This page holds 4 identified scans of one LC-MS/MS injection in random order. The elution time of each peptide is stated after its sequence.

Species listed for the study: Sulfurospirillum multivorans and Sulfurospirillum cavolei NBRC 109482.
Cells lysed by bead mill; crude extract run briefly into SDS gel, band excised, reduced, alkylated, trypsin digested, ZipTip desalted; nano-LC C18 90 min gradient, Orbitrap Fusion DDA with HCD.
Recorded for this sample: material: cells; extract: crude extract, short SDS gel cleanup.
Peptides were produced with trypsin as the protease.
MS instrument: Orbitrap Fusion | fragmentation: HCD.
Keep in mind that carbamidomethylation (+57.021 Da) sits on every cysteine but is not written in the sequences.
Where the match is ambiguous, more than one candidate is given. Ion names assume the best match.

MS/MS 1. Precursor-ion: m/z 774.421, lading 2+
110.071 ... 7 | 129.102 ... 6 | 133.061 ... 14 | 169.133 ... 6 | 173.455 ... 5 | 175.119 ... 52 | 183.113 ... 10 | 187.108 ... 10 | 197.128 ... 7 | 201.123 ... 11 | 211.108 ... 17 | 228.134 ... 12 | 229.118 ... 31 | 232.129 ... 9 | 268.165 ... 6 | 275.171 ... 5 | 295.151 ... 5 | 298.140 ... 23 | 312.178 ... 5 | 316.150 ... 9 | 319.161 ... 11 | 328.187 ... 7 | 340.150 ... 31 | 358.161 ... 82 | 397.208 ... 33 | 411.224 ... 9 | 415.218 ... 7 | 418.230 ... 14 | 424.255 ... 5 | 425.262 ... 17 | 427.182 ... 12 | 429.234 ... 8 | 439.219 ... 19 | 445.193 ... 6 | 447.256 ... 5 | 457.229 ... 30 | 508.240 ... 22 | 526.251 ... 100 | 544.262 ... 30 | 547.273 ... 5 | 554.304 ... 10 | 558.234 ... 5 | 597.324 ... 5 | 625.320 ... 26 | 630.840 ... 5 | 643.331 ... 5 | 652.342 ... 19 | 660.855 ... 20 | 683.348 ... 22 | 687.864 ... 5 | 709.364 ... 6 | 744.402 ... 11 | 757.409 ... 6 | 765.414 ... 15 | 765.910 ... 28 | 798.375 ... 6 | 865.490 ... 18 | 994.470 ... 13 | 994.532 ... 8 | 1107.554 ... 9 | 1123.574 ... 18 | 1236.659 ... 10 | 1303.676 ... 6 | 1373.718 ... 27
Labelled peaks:
y1	175.119
prec-NH3²⁺	765.910
b12	1373.718
y5	683.348
y11²⁺	660.855
y11-NH3²⁺	652.342
b10	1123.574
b8	865.490
y3	425.262
b2-NH3	211.108
prec-H2O²⁺	765.414
y8-NH3	994.470
b2	228.134
y4	554.304
b11	1236.659
y9-NH3	1107.554
b9	994.532
immonium H	110.071
y12-NH3²⁺	709.364
y11-NH3	1303.676
y6	798.375
y2	312.178
y2-NH3	295.151
b4	424.255
Best match: LNPVIGRDEEIHR (99%)
Eluted at 30.6 min

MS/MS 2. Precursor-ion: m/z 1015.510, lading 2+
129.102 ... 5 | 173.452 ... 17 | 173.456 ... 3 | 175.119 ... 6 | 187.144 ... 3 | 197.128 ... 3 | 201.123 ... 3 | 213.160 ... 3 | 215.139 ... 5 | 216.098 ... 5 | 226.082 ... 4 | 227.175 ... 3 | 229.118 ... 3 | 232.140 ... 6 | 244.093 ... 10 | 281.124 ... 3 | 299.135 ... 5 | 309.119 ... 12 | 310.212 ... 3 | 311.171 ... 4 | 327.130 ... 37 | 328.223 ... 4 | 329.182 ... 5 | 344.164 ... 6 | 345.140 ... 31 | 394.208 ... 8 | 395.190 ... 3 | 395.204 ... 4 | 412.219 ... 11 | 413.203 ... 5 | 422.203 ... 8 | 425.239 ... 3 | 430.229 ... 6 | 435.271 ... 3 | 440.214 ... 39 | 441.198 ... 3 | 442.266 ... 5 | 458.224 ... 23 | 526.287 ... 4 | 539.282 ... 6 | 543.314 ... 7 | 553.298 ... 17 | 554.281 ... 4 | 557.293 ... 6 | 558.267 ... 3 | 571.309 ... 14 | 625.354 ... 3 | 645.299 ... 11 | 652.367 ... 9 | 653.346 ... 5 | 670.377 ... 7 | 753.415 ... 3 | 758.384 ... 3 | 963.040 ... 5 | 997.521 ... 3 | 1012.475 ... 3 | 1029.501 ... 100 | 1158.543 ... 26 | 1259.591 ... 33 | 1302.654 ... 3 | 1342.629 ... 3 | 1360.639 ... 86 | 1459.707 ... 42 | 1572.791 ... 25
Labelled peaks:
y9	1029.501
y12	1360.639
y13	1459.707
b4-H2O	440.214
b3-H2O	327.130
y11	1259.591
b3	345.140
y10	1158.543
y14	1572.791
b4	458.224
b5-H2O	553.298
b5	571.309
y5	645.299
b2	244.093
b6-H2O	652.367
a5	543.314
b6	670.377
y1	175.119
a4	430.229
y2	232.140
int. NTI	329.182
a2	216.098
b6-NH3	653.346
int. NTIL	442.266
int. TI	215.139
int. TIL	328.223
y3	395.204
b2-H2O	226.082
b5-NH3	554.281
int. NTI-H2O	311.171
b7-H2O	753.415
y4	558.267
y6	758.384
int. VT	201.123
b4-NH3	441.198
int. IL	227.175
y12-H2O	1342.629
int. TIL-H2O	310.212
int. TI-CO	187.144
int. LV	213.160
y9-NH3	1012.475
int. TI-H2O	197.128
Best match: ENTILVTTEPSSISYYGR (99%)
Eluted at 58.2 min

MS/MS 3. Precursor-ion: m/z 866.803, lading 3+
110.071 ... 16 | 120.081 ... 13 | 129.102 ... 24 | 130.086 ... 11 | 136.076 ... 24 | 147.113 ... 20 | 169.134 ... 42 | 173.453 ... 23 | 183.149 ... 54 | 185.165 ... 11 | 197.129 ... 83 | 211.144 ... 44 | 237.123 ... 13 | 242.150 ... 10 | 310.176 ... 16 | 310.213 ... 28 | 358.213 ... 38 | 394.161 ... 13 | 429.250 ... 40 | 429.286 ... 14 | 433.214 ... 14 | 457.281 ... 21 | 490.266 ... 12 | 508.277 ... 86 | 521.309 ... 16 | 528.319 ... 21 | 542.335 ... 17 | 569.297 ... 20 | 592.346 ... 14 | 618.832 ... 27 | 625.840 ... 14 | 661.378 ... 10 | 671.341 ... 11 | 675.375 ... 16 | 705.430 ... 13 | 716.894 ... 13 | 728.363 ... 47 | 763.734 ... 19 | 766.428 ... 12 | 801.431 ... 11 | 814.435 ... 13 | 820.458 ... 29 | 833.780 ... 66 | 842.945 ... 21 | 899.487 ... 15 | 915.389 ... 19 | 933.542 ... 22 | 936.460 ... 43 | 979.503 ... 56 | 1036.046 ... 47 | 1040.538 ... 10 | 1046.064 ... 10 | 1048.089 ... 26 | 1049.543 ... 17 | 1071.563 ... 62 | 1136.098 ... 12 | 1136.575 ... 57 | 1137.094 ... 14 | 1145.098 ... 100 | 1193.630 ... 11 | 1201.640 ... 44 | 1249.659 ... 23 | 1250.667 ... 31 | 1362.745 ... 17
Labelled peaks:
y4	508.277
b2	197.129
y22³⁺	833.780
y19²⁺	1071.563
y10	1136.575
y17²⁺	979.503
int. PI-CO	183.149
y6	728.363
y18²⁺	1036.046
int. PI	211.144
y21²⁺	1201.640
y8	936.460
a2	169.134
int. PIFA	429.250
int. PIF	358.213
y11+i	1250.667
b3	310.213
b11²⁺	618.832
immonium Y	136.076
y1-H2O	129.102
y11	1249.659
y15²⁺	842.945
b4	457.281
b5	528.319
y1	147.113
y20³⁺	763.734
y9	1049.543
int. PIFAI	542.335
y12	1362.745
y2	310.176
b12²⁺	675.375
immonium H	110.071
y16²⁺	899.487
a4	429.286
y7²⁺	433.214
immonium F	120.081
y14²⁺	814.435
b14-H2O²⁺	766.428
y4-H2O	490.266
y1-NH3	130.086
y5	671.341
b7	801.431
b19²⁺	1046.064
int. QL	242.150
Best match: VPIFAICLGHQLLSIAHGYPTYK (99%)
Eluted at 88.5 min

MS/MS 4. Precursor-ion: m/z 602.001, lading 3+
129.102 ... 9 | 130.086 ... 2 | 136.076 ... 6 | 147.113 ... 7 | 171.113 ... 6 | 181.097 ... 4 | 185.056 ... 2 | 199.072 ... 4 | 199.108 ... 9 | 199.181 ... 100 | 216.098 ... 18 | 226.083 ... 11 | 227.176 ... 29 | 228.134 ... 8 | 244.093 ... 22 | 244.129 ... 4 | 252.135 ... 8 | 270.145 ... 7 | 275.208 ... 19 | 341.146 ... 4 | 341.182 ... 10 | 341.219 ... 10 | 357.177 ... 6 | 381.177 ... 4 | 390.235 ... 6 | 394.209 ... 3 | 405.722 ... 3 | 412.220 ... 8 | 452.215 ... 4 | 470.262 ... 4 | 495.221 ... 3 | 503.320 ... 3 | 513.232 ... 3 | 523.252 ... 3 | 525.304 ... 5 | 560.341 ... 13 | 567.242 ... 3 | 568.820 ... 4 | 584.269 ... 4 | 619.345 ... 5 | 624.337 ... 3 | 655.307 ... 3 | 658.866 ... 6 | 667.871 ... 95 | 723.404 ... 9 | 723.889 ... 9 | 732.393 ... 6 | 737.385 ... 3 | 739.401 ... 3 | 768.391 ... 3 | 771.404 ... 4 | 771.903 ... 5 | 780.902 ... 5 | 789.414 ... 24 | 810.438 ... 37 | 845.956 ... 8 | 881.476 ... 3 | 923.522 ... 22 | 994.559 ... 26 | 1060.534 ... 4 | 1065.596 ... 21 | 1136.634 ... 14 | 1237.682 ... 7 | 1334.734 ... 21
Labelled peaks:
a2	199.181
y13²⁺	667.871
b8	810.438
b2	227.176
b10	994.559
y15²⁺	789.414
int. NE	244.093
y8	923.522
y13	1334.734
y10	1065.596
y2	275.208
int. NE-CO	216.098
y11	1136.634
y5	560.341
int. NE-H2O	226.083
int. PTAA	341.182
b3	341.219
y6	723.404
int. PT	199.108
y1-H2O	129.102
int. PTA-H2O	252.135
int. PTAAA	412.220
int. IN	228.134
y16²⁺	845.956
y12	1237.682
int. PTA	270.145
y1	147.113
y3	390.235
y13-H2O²⁺	658.866
y14²⁺	732.393
int. GL	171.113
immonium Y	136.076
int. INE	357.177
y12²⁺	619.345
y15-NH3²⁺	780.902
int. PTAAAL	525.304
int. DK	244.129
y11²⁺	568.820
int. PT-H2O	181.097
int. NEP	341.146
b4	470.262
y7²⁺	405.722
b9	881.476
b7	739.401
y4	503.320
y1-NH3	130.086
Best match: IINEPTAAALSYGLDKK (99%)
Eluted at 48.0 min